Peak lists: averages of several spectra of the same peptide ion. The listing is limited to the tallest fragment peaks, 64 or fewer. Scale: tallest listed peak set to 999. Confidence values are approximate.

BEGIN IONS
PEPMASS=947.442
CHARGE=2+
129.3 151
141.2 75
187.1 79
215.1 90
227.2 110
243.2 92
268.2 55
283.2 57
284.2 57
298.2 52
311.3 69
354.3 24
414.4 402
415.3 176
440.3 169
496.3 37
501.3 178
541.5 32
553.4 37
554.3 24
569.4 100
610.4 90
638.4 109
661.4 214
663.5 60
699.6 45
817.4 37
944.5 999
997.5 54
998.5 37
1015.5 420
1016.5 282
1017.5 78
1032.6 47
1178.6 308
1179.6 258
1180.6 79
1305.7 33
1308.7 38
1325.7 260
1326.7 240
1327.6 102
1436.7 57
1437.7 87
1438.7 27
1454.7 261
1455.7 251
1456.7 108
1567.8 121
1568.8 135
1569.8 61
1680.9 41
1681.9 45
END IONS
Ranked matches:
1. NVLIEFYAPWC(+57.02)GHC(+57.02)K (prob. 99%)
PTMs: carbamidomethylation on C11 and carbamidomethylation on C14
Calculated mass: 1892.8702 Da
Source protein: Protein disulfide-isomerase (PDI, P52588)
Residues: 398-412
Peaks accounted for: 129.3 is y(1)-H2O+, 440.3 is b(4)+, 501.3 is y(4)+, 541.5 is a(5)+, 569.4 is b(5)+, 661.4 is y(5)+, 663.5 is y(10)++, 699.6 is b(6)-NH3+, 944.5 is y(7)+, 997.5 is y(8)-H2O+, 1015.5 is y(8)+, 1016.5 is y(8)+ 13C, 1178.6 is y(9)+, 1179.6 is y(9)+ 13C, 1308.7 is y(10)-NH3+, 1325.7 is y(10)+, 1326.7 is y(10)+ 13C, 1436.7 is y(11)-H2O+, 1437.7 is y(11)-NH3+, 1438.7 is y(11)-NH3+ 13C, 1454.7 is y(11)+, 1455.7 is y(11)+ 13C, 1567.8 is y(12)+, 1568.8 is y(12)+ 13C, 1680.9 is y(13)+, 1681.9 is y(13)+ 13C

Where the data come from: The sample under study is from Zea mays. For these spectra the fragmentation method was HCD. Fragment tolerance: 0.5 m/z.